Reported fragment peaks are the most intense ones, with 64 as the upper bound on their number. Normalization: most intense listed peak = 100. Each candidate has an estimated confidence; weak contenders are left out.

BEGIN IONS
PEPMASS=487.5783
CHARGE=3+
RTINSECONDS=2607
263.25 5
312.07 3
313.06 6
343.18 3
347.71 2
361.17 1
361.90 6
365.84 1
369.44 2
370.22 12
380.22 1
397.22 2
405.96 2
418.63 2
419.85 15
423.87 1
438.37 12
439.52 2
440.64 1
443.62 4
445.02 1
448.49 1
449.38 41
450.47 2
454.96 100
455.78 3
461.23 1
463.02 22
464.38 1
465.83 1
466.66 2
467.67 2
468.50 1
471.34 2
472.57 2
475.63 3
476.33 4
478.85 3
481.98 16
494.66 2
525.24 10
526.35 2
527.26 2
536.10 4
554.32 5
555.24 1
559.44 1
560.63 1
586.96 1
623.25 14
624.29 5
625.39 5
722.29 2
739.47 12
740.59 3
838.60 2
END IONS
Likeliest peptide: [+229.1629]-IPNANVSGS[+79.9663]HR
How sure: 0.90
Runners-up: [+229.1629]-IPNANVS[+79.9663]GSHR (0.05)
Positional isomers that this scan does not fully resolve.
Theoretical neutral mass: 1459.7136 Da
Precursor mass error: -0.3 ppm
Bond coverage: 6 of 10
Neutral mass: 1459.713 Da
Order not fixed by the main ion series: P2-N3, G8-R11
Ions assigned for the leading candidate: 454.96 is precursor-H3PO4^3 | 463.02 is b7^2 | 481.98 is precursor-H2O^3 | 419.85 is b6^2 | 623.25 is y5 | 739.47 is b5 | 370.22 is b5^2 | 438.37 is y4-H3PO4 | 525.24 is y5-H3PO4 | 554.32 is b3 | 625.39 is b4 | 263.25 is y5-H3PO4^2 | 536.10 is y4 | 740.59 is b5 13C | 343.18 is b1 | 722.29 is y6 | 439.52 is y4-H3PO4 13C | 555.24 is b3 13C

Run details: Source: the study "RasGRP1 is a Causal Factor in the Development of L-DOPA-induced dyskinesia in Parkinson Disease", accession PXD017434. The biological material was derived from Mus musculus. Sample details: material: striatum; treatment: L-DOPA; extract: phosphopeptide enrichment (Fe-NTA). The protease here was trypsin. MS instrument: Orbitrap Fusion | fragmentation: CID. Fragment tolerance: 0.5 m/z.